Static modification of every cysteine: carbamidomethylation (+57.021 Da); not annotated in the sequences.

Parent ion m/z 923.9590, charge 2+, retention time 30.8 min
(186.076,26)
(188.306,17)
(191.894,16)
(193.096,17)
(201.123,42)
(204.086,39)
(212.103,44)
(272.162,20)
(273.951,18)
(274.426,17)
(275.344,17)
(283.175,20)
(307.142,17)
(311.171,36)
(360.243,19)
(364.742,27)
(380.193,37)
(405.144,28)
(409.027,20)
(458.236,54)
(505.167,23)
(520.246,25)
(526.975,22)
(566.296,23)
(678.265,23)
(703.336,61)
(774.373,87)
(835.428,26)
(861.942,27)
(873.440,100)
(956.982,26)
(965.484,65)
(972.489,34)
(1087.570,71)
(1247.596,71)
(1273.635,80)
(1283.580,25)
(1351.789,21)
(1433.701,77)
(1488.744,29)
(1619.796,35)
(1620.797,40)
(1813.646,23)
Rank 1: SIASSQGETIVAGSTPGER
Posterior probability: 99%
Competing matches: n/a
PTMs: none | Elemental formula: C75H127N23O31 | Theoretical neutral mass: 1845.9068 Da | Explained intensity: 33% | Bonds covered: 8 of 18 | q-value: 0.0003 | Organism: Chaetomium thermophilum | Neutral mass: 1845.903 Da | Residues whose order the peaks leave open: S1-I2, S4-Q6, G7-E8, T9-I10, G13-T15, P16-R19
Interpreted peaks:
- 201.123: b(2)
- 272.162: b(3)
- 458.236: y(4)
- 703.336: y(7)
- 774.373: y(8)
- 873.440: y(9)
- 1087.570: y(11)
- 1273.635: y(13)

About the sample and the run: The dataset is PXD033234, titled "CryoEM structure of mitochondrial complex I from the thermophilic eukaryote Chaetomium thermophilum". The material is from Thermochaetoides thermophila. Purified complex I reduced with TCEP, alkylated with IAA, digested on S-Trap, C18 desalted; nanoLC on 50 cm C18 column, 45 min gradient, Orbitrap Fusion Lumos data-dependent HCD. Sample details: material: purified mitochondrial complex I. The proteins were cleaved with trypsin. Spectra from Orbitrap Fusion Lumos, fragmentation method HCD.